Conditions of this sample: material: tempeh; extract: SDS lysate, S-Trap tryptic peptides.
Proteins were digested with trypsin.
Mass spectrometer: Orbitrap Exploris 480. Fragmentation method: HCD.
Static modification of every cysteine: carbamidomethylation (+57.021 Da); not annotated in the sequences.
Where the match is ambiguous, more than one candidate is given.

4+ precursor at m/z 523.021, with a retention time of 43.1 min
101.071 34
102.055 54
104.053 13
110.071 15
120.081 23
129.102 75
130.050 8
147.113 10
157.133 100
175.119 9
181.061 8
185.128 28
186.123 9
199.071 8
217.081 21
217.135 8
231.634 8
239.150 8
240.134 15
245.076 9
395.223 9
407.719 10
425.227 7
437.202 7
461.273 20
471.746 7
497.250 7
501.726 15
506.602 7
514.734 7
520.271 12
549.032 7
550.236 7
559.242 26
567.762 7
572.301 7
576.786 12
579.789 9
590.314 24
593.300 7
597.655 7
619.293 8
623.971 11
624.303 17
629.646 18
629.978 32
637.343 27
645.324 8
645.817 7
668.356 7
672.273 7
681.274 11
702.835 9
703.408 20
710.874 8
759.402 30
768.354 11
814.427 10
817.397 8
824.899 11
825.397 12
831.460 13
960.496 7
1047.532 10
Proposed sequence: ALQKIMDNQSEQLEGKEK
ID confidence: confident, 99%
Formula: C87H149N25O32S; Calculated mass: 2088.0521 Da; Cleavages seen: 12 of 17; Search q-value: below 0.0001; Observed mass: 2088.055 Da; Order taken from the database: A1-L2, Q3-K4, N8-Q9, G15-E17
Assignments: Q immonium = 101.071; E immonium = 102.055; M immonium = 104.053; y1-H2O = 129.102; y1 = 147.113; a2 = 157.133; b2 = 185.128; y7-NH3²⁺ = 407.719; y4 = 461.273; y8-H2O²⁺ = 471.746; y5-H2O = 572.301; y10-NH3²⁺ = 579.789; y5 = 590.314; y11²⁺ = 645.324; y12²⁺ = 702.835; y6 = 703.408; y13²⁺ = 768.354; y7-NH3 = 814.427; y14²⁺ = 824.899; y14²⁺ M+1 = 825.397; y7 = 831.460; y8 = 960.496; y9 = 1047.532